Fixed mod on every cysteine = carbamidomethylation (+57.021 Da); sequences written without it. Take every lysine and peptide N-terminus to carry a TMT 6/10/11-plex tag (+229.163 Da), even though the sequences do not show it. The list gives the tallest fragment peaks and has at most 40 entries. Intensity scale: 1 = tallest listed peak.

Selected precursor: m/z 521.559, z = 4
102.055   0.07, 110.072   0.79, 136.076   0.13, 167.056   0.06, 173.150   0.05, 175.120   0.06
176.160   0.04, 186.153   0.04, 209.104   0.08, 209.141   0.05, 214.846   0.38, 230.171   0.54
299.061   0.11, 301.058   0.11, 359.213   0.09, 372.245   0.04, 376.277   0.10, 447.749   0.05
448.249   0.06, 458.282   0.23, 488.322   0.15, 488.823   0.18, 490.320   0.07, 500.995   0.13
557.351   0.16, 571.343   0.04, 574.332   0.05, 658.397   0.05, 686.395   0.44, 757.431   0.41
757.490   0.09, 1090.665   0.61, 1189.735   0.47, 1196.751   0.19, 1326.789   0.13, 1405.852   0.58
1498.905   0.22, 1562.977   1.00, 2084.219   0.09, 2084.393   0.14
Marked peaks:
376.277  y_1 +K
490.320  y_2 +N
488.322  y_4^2 +QK
1090.665  y_5 +D
1189.735  y_6 +V
1326.789  y_7 +H
359.213  b_1 +E
458.282  b_2 +V
557.351  b_3 +V
686.395  b_4 +E
757.431  b_5 +A
447.749  b_6^2 +H
658.397  a_4
209.104  int AH
102.055  immonium E
110.072  immonium H
230.171  cleaved tag
Candidate: EVVEAHVDQKNK (0.99)
Formula: C83[13C]12H158N21[15N]3O27 | Monoisotopic mass: 2082.2042 Da | Explained intensity: 54% | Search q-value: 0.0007 | Protein match: Glutamine amidotransferase-like class 1 domain-containing protein 3, mitochondrial (GATD3, P0DPI2) | Residues: 224-235 | Precursor neutral mass: 2082.207 Da

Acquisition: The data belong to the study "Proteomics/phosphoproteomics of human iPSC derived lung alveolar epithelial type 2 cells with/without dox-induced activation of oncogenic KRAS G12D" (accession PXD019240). Organism: Homo sapiens. Recorded for this sample: strain: iPSC line with NKX2-1 GFP and SFTPC tdTomato reporters; material: iPSC-derived alveolar epithelial type 2 cells; genotype: doxycycline-inducible KRAS G12D in AAVS1; extract: whole proteome; tmt mix: doxycycline vs vehicle. The peptides result from digestion with trypsin. The mass spectrometer used for acquisition was Q Exactive HF-X. Peaks come from MaxQuant's processed lists, in which most multiply charged fragments are given as 1+.